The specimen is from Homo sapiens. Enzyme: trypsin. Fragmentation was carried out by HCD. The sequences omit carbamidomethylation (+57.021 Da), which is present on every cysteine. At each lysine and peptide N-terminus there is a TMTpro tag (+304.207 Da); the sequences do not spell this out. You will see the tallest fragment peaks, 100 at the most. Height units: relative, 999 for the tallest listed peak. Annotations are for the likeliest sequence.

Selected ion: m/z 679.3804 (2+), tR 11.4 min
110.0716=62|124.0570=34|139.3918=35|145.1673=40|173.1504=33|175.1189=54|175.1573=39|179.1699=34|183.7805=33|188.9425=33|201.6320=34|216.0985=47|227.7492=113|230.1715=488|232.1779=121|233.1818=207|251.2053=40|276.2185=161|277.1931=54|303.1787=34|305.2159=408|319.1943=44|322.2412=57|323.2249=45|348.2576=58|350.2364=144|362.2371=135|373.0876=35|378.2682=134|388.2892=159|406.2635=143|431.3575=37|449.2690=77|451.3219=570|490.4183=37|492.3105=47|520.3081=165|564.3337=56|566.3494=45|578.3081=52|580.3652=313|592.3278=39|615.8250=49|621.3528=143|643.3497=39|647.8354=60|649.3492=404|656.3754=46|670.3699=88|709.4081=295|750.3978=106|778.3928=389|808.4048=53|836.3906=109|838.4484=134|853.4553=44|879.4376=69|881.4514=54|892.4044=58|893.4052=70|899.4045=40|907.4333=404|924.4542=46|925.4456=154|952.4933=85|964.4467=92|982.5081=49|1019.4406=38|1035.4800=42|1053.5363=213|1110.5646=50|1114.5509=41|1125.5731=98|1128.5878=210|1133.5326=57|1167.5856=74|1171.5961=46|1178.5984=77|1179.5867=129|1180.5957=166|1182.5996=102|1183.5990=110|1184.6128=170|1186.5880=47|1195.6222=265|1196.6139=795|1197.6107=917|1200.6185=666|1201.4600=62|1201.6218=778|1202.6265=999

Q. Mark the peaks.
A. 451.3219 = y1, 580.3652 = y2, 709.4081 = y3, 838.4484 = y4, 362.2371 = b1, 449.2690 = b2, 520.3081 = b3, 649.3492 = b4, 778.3928 = b5, 907.4333 = b6, 492.3105 = a3, 621.3528 = a4, 750.3978 = a5, 879.4376 = a6, 670.3699 = precursor-H2O++, 305.2159 = tag ion

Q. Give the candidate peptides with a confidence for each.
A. GSAEEEK (fairly high, 90%)

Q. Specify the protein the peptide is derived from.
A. Spermatogenesis-defective protein 39 homolog (VIPAS39, Q9H9C1), residues 473 to 479.

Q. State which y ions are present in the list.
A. y1, y2, y3 and y4.

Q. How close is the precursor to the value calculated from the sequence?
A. Using the theoretical m/z of 679.3764, one obtains an error of +5.9 ppm.